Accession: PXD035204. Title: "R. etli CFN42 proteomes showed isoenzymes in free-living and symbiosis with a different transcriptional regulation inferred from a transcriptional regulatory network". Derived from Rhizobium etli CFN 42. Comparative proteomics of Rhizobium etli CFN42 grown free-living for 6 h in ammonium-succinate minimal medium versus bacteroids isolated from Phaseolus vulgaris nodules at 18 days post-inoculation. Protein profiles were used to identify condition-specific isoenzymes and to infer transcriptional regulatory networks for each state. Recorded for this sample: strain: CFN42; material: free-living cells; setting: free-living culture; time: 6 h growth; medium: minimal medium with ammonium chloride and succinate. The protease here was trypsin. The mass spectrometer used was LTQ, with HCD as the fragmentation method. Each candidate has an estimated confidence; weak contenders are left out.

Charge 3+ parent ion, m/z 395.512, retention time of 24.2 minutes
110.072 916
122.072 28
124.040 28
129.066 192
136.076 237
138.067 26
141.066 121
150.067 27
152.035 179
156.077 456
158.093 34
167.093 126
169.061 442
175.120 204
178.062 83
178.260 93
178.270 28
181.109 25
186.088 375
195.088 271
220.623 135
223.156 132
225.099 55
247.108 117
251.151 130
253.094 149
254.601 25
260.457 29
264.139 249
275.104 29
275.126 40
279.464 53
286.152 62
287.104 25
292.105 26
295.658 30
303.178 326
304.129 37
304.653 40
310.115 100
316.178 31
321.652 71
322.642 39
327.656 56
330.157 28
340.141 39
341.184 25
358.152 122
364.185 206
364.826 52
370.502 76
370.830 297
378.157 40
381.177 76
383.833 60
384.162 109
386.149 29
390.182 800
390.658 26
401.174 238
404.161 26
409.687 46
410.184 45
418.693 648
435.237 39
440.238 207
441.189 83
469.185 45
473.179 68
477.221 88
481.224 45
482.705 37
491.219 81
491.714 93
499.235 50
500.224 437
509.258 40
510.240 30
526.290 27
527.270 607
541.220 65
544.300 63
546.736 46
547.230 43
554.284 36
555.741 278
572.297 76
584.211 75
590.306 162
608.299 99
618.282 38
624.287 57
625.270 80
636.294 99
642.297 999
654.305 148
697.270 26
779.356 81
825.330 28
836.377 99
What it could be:
1. GQYGHDSHQR - firm, 99%
Calculated monoisotopic mass: 1183.5119 Da
Matched intensity: 65%
Cleavages seen: 8 of 9
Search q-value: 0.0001
Source protein: Probable hydroxyacid dehydrogenase protein (RHE_CH00179, Q2KDT2)
Position in protein: 116-125
Neutral mass: 1183.514 Da
Order not shown by the fragments: G1-Q2
Peaks accounted for:
642.30	y5+
110.07	immonium H
390.18	y6++
418.69	y7++
527.27	y4+
169.06	b2-NH3+
500.22	y8++
186.09	b2+
303.18	y2+
555.74	y9-NH3++
195.09	internal GH
264.14	y4++
136.08	immonium Y
440.24	y3+
175.12	y1+
253.09	internal HD
220.62	y3++
167.09	internal GH-CO
358.15	internal YGH
310.12	internal GHD
836.38	y7+
491.71	y8-NH3++
779.36	y6+
491.22	y8-H2O++
625.27	y5-NH3+
381.18	y6-H2O++
321.65	y5++
473.18	internal YGHD
286.15	y2-NH3+
624.29	y5-H2O+
225.10	internal SH
279.46	y7+++
409.69	y7-H2O++
410.18	y7-NH3++
509.26	y4-H2O+
158.09	a2+
510.24	y4-NH3+